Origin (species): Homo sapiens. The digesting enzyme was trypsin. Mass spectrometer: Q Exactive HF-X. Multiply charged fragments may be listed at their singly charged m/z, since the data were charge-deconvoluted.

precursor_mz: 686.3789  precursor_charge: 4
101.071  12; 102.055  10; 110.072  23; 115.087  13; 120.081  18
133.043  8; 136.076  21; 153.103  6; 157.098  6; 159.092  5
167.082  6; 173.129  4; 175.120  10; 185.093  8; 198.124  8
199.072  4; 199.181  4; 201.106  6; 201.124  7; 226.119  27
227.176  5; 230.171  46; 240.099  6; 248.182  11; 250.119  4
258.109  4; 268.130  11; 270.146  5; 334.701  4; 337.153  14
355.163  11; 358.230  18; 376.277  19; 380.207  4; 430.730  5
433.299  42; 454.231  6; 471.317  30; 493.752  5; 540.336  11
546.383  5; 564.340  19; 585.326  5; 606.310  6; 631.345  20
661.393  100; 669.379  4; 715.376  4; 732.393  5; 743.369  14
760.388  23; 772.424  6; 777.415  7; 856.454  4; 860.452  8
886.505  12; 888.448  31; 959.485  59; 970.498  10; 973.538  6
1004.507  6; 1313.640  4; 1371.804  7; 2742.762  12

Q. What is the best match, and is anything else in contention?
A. [+229.1629]-QLC[+57.0215]EQAPSTSVLLLSPQPMGK[+229.1629] (confident)

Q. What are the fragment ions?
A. 101.07 -> immonium Q | 102.06 -> immonium E | 133.04 -> immonium C(cam) | 157.10 -> internal PS-CO | 167.08 -> internal PS-H2O | 173.13 -> internal LS-CO | 185.09 -> internal PS | 198.12 -> internal PQ-CO | 199.18 -> internal LL-CO | 201.12 -> internal LS | 226.12 -> internal PQ | 227.18 -> internal LL | 230.17 -> tag ion | 240.10 -> internal EQ-H2O | 258.11 -> internal EQ | 358.23 -> b1 | 376.28 -> y1 | 433.30 -> y2 | 471.32 -> b2 | 564.34 -> y3 | 585.33 -> internal PSTSVL | 631.35 -> b3 | 661.39 -> y4 | 732.39 -> a4 | 743.37 -> b4-NH3 | 760.39 -> b4 | 772.42 -> y5-NH3 | 860.45 -> a5 | 886.51 -> y6 | 888.45 -> b5 | 959.49 -> b6 | 973.54 -> y7 | 1313.64 -> b10-H2O

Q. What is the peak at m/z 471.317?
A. You are looking at b2 at m/z 471.317, which corresponds to the first 2 residues (QL), charge 1+.

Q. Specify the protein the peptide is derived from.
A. Alanine--tRNA ligase, mitochondrial (AARS2, Q5JTZ9), residues 902 to 922.

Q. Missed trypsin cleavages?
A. The peptide contains none.